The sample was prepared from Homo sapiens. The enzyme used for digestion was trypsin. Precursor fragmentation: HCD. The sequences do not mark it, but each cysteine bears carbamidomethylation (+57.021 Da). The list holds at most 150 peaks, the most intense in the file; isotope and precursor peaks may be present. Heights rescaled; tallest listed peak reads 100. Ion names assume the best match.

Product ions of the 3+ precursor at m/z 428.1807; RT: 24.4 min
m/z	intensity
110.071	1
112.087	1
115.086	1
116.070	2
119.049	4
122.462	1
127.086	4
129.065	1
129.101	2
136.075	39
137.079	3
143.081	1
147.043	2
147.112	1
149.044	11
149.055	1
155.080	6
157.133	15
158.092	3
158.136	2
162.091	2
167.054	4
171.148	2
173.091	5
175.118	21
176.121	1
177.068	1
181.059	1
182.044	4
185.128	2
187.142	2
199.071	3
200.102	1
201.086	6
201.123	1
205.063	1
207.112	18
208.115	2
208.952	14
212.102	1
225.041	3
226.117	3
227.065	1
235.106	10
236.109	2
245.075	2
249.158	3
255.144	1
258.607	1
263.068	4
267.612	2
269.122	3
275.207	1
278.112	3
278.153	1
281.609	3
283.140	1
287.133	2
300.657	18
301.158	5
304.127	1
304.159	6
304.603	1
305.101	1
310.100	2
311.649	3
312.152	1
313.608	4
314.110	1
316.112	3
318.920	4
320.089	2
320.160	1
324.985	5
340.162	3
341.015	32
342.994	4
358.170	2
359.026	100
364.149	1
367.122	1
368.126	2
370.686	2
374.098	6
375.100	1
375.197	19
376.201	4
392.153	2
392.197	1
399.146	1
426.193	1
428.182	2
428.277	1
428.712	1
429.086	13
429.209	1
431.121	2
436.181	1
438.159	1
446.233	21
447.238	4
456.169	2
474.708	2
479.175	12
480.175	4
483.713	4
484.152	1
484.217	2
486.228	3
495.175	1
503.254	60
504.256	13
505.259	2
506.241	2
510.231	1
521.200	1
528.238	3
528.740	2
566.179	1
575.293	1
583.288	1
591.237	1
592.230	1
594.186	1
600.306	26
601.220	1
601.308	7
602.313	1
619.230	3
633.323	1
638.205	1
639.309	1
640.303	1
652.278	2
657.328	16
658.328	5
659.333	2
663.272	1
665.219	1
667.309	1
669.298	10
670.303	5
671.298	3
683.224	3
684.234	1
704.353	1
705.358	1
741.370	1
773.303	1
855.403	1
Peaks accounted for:
503.254: y5
136.075: Y immonium
600.306: y6
446.233: y4
175.118: y1
375.197: y3
207.112: a2
300.657: y6²⁺
657.328: y7
504.256: y5 iso1
479.175: b4
235.106: b2
601.308: y6 iso1
155.080: GP internal
304.159: y2
201.086: AE internal
301.158: y6²⁺ iso1
658.328: y7 iso1
173.091: AE-CO internal
263.068: DM(+15.99) internal
447.238: y4 iso1
127.086: GP-CO internal
376.201: y3 iso1
480.175: b4 iso1
226.117: PGA internal
486.228: y5-NH3
619.230: b6-CH4SO
683.224: b6
316.112: AED internal
137.079: Y immonium iso1
158.092: y1-NH3
505.259: y5 iso2
287.133: y2-NH3
208.115: a2 iso1
320.089: DM(+15.99)G internal
236.109: b2 iso1
659.333: y7 iso2
358.170: y3-NH3
245.075: ED internal
428.182: parent³⁺
665.219: b6-H2O
227.065: ED-H2O internal
364.149: b3
320.160: y7-H2O²⁺
115.086: AA-CO internal
200.102: GAA internal
684.234: b6 iso1
602.313: y6 iso2
129.065: GA internal
176.121: y1 iso1
205.063: M(+15.99)G internal
143.081: AA internal
640.303: y7-NH3
773.303: b8-CH4SO
112.087: R-NH3 immonium
426.193: PGAAE internal
212.102: GPG internal
283.140: GPGA internal
177.068: M(+15.99)G-CO internal
Ranked matches: {"YAEDM(+15.99)GPGAAER": "very strong"}
Modifications: oxidation on M5 | Molecular formula: C52H79N15O21S | Precursor mass error: -7.2 ppm | Share of listed intensity explained: 53% | From protein: P2X purinoceptor 1 (P2RX1, P51575) | Position in protein: 370-381 | Species: Homo sapiens